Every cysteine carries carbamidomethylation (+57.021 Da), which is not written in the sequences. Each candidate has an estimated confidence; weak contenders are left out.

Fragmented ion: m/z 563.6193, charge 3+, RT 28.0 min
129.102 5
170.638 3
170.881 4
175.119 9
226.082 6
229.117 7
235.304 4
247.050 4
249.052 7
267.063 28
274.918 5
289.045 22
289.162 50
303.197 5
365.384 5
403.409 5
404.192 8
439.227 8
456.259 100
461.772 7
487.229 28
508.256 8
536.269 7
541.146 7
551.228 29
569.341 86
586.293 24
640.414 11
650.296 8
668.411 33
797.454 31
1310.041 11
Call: IRADIVENQVM[+15.9949]DNR
Chance of being right: 0.99
PTMs: oxidation on M11 | Chemical formula: C68H117N23O25S | Calculated mass: 1687.8312 Da | Mass error: +2.9 ppm | Explained intensity: 75% | Cleavages seen: 9 of 13 | Measured neutral mass: 1687.836 Da | Residues the ladder does not order: I1-D4, N8-Q9
Explained peaks: 175.12: y1; 289.16: y2; 404.19: y3; 551.23: y4; 650.30: y5; 456.26: b4; 569.34: b5; 668.41: b6; 797.45: b7; 487.23: y4-64; 586.29: y5-64; 439.23: b4-17; 640.41: a6; 229.12: int. DI

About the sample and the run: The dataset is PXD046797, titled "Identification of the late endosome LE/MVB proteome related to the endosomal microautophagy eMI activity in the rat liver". In terms of species, the sample is from Rattus norvegicus. Sample conditions: material: liver subcellular fraction; extract: co-immunoprecipitation. The sample was digested using trypsin.